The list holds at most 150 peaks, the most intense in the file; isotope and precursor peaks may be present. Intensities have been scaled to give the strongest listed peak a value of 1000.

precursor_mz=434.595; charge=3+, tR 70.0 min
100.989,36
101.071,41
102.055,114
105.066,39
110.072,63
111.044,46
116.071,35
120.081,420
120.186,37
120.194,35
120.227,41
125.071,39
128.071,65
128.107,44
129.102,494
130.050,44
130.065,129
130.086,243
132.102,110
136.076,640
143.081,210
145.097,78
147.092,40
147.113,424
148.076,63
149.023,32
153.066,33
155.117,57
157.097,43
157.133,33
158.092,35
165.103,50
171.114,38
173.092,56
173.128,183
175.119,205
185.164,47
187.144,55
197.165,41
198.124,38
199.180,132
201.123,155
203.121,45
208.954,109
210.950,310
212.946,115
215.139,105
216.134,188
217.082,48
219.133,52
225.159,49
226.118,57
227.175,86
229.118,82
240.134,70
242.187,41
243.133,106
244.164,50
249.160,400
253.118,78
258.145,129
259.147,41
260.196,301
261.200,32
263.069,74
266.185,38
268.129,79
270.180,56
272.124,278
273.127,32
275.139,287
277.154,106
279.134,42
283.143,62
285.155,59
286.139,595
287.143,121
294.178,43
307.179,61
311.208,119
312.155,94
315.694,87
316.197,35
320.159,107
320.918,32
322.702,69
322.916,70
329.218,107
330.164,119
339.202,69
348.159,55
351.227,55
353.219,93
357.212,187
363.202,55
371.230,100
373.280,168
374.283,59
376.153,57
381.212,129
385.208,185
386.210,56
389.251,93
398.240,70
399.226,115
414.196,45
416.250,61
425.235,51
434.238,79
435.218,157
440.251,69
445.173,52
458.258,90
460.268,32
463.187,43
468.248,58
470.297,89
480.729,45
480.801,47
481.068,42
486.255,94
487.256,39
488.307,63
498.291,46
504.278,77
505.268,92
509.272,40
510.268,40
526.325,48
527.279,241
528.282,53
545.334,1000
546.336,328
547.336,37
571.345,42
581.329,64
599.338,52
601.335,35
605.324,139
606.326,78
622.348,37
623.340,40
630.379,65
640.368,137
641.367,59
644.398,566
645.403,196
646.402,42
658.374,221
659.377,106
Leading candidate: SKLESLVGDLIK, secure
Mods: none; Calculated monoisotopic mass: 1300.7602 Da; Share of listed intensity explained: 47%; Bond coverage: 9 of 11; Species: Drosophila melanogaster; Observed mass: 1300.763 Da
Peak identities: 102.055 -> Imm-E, 129.102 -> y1-H2O, 130.086 -> y1-NH3, 147.113 -> y1, 187.144 -> y3++, 198.124 -> b2-H2O, 216.134 -> b2, 242.187 -> y2-H2O, 260.196 -> y2, 261.200 -> y2 M+1, 270.180 -> int(LVG), 272.124 -> int(VGD), 273.127 -> int(VGD) M+1, 286.139 -> int(GDL), 287.143 -> int(GDL) M+1, 311.208 -> b3-H2O, 312.155 -> int(LES-H2O), 322.702 -> y6++, 329.218 -> b3, 330.164 -> int(LES), 353.219 -> int(KLE-H2O), 357.212 -> int(SLVG), 371.230 -> int(KLE), 373.280 -> y3, 374.283 -> y3 M+1, 385.208 -> int(LVGD), 386.210 -> int(LVGD) M+1, 399.226 -> b8-NH3++, 440.251 -> b4-H2O, 458.258 -> b4, 470.297 -> y4-H2O, 488.307 -> y4, 527.279 -> b5-H2O, 528.282 -> b5-H2O M+1, 545.334 -> y5, 546.336 -> y5 M+1, 547.336 -> y5 M+2, 630.379 -> a6, 640.368 -> b6-H2O, 641.367 -> b6-H2O M+1, 644.398 -> y6, 645.403 -> y6 M+1, 646.402 -> y6 M+2, 658.374 -> b6, 659.377 -> b6 M+1

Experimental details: Sample from Drosophila melanogaster. The digestion used trypsin. Spectra were acquired by HCD fragmentation; the instrument was Q Exactive.